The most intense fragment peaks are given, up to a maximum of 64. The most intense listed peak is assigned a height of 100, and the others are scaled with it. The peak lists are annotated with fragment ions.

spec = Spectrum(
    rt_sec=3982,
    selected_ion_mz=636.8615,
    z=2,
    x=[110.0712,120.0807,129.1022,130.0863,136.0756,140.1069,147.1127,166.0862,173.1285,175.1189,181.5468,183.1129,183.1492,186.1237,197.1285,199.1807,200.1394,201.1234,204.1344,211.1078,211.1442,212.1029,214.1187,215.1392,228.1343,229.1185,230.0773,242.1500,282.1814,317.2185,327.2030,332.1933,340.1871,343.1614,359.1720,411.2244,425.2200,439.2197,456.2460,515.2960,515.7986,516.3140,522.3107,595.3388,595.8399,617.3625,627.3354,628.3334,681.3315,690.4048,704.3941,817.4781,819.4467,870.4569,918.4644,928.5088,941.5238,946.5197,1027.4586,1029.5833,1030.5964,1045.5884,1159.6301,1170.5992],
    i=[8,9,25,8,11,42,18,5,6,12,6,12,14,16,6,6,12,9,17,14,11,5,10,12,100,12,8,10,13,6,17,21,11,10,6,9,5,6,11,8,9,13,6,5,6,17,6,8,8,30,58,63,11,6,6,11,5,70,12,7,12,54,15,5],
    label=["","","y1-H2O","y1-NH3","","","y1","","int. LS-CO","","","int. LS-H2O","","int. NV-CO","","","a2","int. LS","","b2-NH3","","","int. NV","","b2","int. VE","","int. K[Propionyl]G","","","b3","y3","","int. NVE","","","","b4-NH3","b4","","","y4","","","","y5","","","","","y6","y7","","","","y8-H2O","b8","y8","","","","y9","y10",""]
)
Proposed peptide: INVELSTK[Propionyl]GQK, high, 90%
Share of listed intensity explained: 63%; Cleavages seen: 9 of 10; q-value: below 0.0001; Taxon: Homo sapiens; Neutral mass: 1271.708 Da; Residues the ladder does not order: G9-Q10

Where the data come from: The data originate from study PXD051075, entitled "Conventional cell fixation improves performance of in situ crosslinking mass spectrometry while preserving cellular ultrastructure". The study's record names Escherichia coli and Homo sapiens. Conditions of this sample: strain: A549; material: cells; treatment: 4% formaldehyde fixation; dose: 1 mM labeling reagent; time: 30 min labeling; medium: Ham's F-12K with 10% FBS. The sample was digested using trypsin. The instrument in this experiment was Orbitrap Eclipse; ions were fragmented by HCD.